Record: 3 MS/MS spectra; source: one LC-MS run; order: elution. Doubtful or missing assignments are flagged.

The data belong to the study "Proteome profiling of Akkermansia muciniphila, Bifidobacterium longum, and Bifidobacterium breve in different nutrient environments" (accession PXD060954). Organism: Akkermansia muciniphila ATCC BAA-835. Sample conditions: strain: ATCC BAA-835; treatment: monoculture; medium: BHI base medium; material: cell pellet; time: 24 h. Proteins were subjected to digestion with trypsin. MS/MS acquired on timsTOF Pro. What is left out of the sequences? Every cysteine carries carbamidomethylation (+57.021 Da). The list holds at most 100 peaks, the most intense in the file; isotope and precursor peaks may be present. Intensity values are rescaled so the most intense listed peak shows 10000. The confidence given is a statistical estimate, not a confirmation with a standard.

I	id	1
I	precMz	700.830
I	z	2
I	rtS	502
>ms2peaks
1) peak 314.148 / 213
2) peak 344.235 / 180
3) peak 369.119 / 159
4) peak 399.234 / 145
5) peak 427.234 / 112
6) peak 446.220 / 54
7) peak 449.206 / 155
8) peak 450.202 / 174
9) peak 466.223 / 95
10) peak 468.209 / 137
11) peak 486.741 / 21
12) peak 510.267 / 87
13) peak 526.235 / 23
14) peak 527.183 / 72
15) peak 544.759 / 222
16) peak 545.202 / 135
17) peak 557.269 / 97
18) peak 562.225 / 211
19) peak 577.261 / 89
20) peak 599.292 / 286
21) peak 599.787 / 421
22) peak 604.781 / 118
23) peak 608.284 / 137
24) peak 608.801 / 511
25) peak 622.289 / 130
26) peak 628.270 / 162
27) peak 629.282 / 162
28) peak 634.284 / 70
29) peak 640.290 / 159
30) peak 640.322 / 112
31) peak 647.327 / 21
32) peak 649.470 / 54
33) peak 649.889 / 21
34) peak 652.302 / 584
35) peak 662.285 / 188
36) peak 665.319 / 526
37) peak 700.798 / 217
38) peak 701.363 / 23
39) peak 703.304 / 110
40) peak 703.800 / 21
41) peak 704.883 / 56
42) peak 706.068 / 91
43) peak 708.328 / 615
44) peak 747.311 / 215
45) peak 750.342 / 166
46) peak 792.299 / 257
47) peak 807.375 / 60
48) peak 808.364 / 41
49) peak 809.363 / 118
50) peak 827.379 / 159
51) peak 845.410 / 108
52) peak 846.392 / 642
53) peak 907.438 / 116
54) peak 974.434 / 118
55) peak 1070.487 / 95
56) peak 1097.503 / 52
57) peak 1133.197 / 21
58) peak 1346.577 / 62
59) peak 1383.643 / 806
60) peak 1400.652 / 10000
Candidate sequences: {"ANQLEHGGQW[+31.9898]TK": 0.85, "other": 0.15}
Mods: dioxidation on W10
Molecular formula: C59H89N19O21
Explained intensity: 67%
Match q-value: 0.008
Observed mass: 1399.645 Da
Peak labels: 314.15 (b3) | 399.23 (a4) | 427.23 (b4) | 449.21 (y3-NH3) | 466.22 (y3) | 577.26 (b10 2+) | 599.29 (y10-H2O 2+) | 599.79 (y10-NH3 2+) | 608.28 (y10 2+) | 634.28 (y5-NH3) | 665.32 (y11 2+) | 708.33 (y6) | 750.34 (b7) | 807.38 (b8) | 827.38 (y7-H2O) | 974.43 (y8) | 1070.49 (y9-NH3) | 1400.65 (p)

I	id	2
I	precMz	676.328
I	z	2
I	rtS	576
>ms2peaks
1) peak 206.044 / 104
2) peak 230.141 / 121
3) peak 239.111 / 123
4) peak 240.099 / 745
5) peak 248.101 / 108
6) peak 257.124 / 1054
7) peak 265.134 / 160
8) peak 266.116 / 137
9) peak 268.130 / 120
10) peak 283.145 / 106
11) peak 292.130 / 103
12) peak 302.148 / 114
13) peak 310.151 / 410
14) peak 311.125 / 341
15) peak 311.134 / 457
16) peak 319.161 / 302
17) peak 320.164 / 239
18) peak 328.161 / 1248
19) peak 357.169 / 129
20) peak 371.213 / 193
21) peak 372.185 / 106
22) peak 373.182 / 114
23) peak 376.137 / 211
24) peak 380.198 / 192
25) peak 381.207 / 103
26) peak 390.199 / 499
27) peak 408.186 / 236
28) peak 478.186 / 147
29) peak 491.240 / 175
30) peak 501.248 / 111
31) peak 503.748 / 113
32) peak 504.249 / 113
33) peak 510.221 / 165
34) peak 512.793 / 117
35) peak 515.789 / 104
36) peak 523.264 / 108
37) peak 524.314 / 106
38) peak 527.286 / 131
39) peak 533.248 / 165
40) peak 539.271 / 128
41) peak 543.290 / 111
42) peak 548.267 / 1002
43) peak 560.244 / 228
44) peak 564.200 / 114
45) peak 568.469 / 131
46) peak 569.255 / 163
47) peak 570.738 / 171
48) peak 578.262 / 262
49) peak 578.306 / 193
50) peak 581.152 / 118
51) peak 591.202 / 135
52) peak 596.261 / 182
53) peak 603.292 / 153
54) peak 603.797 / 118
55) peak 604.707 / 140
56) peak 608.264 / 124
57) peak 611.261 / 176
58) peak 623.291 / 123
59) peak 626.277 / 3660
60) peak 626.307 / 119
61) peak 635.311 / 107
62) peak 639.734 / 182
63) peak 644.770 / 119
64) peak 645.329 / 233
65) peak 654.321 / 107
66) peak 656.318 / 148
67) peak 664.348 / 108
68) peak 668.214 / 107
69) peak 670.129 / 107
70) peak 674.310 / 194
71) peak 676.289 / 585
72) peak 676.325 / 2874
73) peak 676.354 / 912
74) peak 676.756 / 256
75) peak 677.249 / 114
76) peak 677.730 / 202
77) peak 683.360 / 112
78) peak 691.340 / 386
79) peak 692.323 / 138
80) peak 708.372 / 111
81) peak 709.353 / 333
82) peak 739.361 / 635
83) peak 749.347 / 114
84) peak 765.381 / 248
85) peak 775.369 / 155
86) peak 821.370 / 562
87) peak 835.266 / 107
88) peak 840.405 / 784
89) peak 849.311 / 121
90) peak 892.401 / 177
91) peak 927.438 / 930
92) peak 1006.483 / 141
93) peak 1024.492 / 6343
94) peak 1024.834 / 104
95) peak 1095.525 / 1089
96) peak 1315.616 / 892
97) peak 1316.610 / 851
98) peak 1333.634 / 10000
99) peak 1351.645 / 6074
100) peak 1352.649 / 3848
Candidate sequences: no peptide assigned
Observed mass: 1350.641 Da

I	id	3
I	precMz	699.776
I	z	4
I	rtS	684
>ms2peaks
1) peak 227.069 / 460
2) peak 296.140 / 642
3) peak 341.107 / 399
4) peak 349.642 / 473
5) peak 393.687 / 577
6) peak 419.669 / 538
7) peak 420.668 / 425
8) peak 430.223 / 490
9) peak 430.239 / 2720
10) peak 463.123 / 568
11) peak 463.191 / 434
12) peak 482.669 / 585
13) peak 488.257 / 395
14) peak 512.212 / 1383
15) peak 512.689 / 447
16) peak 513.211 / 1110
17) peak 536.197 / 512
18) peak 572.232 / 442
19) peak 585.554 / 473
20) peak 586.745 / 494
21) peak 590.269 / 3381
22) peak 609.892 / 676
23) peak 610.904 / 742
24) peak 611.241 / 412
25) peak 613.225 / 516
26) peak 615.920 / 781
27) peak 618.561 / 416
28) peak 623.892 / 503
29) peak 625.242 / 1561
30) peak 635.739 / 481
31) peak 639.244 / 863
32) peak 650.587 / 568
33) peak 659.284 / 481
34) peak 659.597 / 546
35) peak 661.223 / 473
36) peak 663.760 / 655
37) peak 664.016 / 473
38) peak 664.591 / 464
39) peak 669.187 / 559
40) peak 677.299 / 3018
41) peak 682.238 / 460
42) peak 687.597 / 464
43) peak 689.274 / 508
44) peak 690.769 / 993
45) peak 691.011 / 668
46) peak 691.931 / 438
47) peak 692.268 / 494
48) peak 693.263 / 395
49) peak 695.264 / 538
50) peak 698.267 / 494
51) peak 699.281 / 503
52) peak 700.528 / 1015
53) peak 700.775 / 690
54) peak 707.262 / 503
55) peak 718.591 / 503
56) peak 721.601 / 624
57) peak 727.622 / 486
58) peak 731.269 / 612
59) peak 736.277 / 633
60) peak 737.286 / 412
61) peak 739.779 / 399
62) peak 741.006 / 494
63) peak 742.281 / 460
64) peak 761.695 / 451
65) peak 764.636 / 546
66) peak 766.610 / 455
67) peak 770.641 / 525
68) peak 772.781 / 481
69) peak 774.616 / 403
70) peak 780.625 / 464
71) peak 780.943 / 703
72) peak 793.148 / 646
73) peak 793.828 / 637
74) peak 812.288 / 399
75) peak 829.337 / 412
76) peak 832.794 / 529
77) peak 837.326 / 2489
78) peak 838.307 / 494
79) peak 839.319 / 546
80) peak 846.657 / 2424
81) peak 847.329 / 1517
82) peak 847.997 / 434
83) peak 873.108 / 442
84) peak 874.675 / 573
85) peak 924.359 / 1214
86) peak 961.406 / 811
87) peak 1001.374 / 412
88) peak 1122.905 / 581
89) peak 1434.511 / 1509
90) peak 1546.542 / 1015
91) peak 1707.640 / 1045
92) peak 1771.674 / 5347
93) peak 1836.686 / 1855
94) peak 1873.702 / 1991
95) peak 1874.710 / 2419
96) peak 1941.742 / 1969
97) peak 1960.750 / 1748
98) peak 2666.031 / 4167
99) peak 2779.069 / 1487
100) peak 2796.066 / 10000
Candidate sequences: {"MQDNQTELETTAAANDTSCSCPSAR, carrying a potassium ion in place of a proton (+37.956 Da) at an undetermined site": 0.40, "other": 0.60}
Observed mass: 2795.075 Da
Peak labels: 430.24 (y4) | 590.27 (y5) | 659.28 (y6-H2O) | 677.30 (y6) | 682.24 (y12 2+) | 695.26 (p-H2O 4+) | 837.33 (y7) | 847.33 (b7) | 924.36 (y8) | 1434.51 (y13) | 1707.64 (y16) | 1771.67 (b16) | 1836.69 (y17) | 1941.74 (b18-H2O) | 2796.07 (p)